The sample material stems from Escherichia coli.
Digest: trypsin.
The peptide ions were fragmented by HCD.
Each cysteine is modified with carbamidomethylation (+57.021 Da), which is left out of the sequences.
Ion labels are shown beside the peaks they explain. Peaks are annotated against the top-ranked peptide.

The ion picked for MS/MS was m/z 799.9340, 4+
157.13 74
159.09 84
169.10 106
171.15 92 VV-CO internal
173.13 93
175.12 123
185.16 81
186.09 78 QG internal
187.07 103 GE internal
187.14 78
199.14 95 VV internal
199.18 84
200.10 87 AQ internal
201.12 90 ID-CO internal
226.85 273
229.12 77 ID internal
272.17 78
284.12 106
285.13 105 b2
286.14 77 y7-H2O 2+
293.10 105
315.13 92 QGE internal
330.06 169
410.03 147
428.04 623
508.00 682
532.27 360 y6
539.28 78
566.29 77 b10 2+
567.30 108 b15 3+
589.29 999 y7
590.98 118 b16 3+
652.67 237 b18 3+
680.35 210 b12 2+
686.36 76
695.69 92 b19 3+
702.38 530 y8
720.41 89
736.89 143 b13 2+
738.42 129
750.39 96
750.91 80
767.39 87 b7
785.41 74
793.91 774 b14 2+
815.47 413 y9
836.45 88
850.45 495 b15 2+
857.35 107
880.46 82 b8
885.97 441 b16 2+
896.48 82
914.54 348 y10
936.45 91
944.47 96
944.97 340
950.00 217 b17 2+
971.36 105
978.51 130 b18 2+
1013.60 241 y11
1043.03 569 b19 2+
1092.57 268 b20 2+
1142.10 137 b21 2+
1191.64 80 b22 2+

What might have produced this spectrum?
{"HFGPTQVLHNIDLNIAQGEVVVIIGPSGSGK": 0.99}

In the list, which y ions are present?
y6, y7, y8, y9, y10 and y11.

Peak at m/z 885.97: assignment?
The peak at m/z 885.97 is assigned to b16 2+, which represents the first 16 residues (HFGPTQVLHNIDLNIA), charge 2+.

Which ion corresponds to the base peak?
You are looking at y7 at m/z 589.29, which corresponds to the last 7 residues (GPSGSGK), charge 1+.